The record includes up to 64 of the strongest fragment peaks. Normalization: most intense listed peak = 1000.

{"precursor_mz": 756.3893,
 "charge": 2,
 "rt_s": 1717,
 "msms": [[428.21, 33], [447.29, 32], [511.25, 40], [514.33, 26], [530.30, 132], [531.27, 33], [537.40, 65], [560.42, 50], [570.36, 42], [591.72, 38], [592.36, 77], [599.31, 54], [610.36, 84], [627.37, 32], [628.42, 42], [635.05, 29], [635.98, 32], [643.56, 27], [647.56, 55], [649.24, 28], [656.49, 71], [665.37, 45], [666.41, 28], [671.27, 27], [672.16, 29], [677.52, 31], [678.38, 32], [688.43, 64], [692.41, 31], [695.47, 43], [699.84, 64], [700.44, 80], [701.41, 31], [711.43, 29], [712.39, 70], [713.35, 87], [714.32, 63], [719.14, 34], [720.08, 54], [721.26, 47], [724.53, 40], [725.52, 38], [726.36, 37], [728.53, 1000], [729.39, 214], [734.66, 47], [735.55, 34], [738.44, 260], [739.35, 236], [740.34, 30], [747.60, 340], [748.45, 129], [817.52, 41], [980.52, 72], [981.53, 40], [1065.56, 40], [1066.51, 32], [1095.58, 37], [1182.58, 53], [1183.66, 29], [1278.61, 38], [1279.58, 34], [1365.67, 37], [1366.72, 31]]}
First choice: LSESDYEKLNVSK
Estimated probability: 99%
PTMs: none
Chemical formula: C65H106N16O25
Precursor mass error: +8.3 ppm
Explained intensity: 22%
Precursor neutral mass: 1510.764 Da
Fragment assignments:
| m/z | ion |
|---|---|
| 747.60 | prec-H2O 2+ |
| 980.52 | y(8) |
| 688.43 | y(6) |
| 1182.58 | y(10) |
| 560.42 | y(5) |
| 695.47 | b(6) |
| 817.52 | y(7) |
| 1065.56 | b(9) |
| 981.53 | y(8) 13C |
| 1278.61 | b(11) |
| 1365.67 | b(12) |
| 1095.58 | y(9) |
| 1279.58 | b(11) 13C |
| 447.29 | y(4) |
| 1066.51 | b(9) 13C |
| 1366.72 | b(12) 13C |
| 1183.66 | y(10) 13C |
| 514.33 | b(5)-H2O |

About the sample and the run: Synthetic tryptic peptide pools, 1 h LC gradient, Orbitrap Fusion Lumos, DDA with HCD, ion trap CID, ETD fragmentation methods. Experimental condition: run type: standard; material: synthetic tryptic peptide pool. Which fragmentation method? CID. Low-resolution MS/MS; allow 0.5 m/z on fragment masses. The sample consists of synthetic peptides.